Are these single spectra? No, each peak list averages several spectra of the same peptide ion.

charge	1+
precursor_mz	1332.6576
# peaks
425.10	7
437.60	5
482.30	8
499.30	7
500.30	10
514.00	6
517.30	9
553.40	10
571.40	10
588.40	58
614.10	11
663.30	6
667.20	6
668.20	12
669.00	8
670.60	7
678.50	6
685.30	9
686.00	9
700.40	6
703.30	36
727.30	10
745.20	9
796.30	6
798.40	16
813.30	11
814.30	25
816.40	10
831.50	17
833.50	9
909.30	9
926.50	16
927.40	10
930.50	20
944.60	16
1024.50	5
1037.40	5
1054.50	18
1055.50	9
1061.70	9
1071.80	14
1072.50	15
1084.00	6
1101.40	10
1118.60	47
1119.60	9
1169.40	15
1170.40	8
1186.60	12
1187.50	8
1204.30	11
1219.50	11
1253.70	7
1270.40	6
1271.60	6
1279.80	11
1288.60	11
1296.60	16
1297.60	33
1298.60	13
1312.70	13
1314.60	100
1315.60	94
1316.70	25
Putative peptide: LTGMVQDAQQNK, probability 99%
Modifications: none
Share of listed intensity explained: 51%
Protein match: Glycerophosphodiester phosphodiesterase, periplasmic (glpQ, P09394)
Protein positions: 296-307
Order not shown by the fragments: none
Identified fragments: 500.30 y(4)-NH3, 517.30 y(4), 571.40 y(5)-NH3, 588.40 y(5), 685.30 y(6)-H2O, 703.30 y(6), 727.30 b(7)-H2O, 745.20 b(7), 798.40 b(8)-H2O, 816.40 b(8), 831.50 y(7), 926.50 b(9)-H2O, 927.40 b(9)-H2O M+1, 930.50 y(8), 944.60 b(9), 1054.50 b(10)-H2O, 1055.50 b(10)-H2O M+1, 1061.70 y(9), 1072.50 b(10), 1118.60 y(10), 1119.60 y(10) M+1, 1186.60 b(11), 1187.50 b(11) M+1, 1219.50 y(11), 1314.60 parent-H2O

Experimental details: In terms of species, the sample is from Escherichia coli. Fragmentation by CID. Fragment tolerance: 0.5 m/z.